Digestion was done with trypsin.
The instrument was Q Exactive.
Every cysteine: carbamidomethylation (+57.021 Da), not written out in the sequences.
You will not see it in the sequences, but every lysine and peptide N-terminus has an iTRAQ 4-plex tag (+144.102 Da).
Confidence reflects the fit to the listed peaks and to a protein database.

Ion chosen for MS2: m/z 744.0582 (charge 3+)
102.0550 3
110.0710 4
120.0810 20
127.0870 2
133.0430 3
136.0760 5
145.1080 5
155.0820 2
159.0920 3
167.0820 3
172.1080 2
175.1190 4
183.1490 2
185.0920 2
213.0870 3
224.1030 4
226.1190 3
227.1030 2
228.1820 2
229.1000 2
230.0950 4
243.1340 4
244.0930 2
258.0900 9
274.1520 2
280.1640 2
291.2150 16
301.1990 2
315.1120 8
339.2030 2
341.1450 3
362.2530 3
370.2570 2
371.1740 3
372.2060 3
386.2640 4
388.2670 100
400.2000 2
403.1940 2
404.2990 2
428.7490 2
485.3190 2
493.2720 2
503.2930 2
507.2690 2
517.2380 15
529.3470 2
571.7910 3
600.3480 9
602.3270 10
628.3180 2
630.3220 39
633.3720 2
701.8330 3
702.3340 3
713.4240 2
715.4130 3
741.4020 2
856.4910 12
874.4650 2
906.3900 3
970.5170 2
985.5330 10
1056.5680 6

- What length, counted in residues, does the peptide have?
  Residue count: 17.

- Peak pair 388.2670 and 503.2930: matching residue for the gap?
  Difference 115.0260, in line with aspartate (D) (residue mass 115.0269).

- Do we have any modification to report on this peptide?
  Nope.

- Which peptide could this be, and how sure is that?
  EENLLLEAFGPCLPDPK (0.99)

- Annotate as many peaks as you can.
  y2: 388.2670
b4: 630.3220
immonium F: 120.0810
y1: 291.2150
b3: 517.2380
b6: 856.4910
b7: 985.5330
a4: 602.3270
y4: 600.3480
int PC: 258.0900
int GPC: 315.1120
b8: 1056.5680
tag ion: 145.1080
int LE: 243.1340
int PC-CO: 230.0950
immonium C(cam): 133.0430
int PCL: 371.1740
immonium E: 102.0550
int PD: 213.0870
b1: 274.1520
int GP: 155.0820
int GP-CO: 127.0870
int PD-CO: 185.0920
y3: 503.2930
b2: 403.1940
y2-H2O: 370.2570
int EN: 244.0930
y7: 970.5170

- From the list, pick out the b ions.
  b1, b2, b3, b4, b6, b7 and b8.

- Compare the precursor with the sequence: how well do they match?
  By calculation the m/z is 744.0604, which means an error of -3.0 ppm.

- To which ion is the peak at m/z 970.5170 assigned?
  Assignment for m/z 970.5170: y7, i.e. the last 7 residues (PCLPDPK), charge 1+.

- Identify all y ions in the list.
  y1, y2, y3, y4 and y7.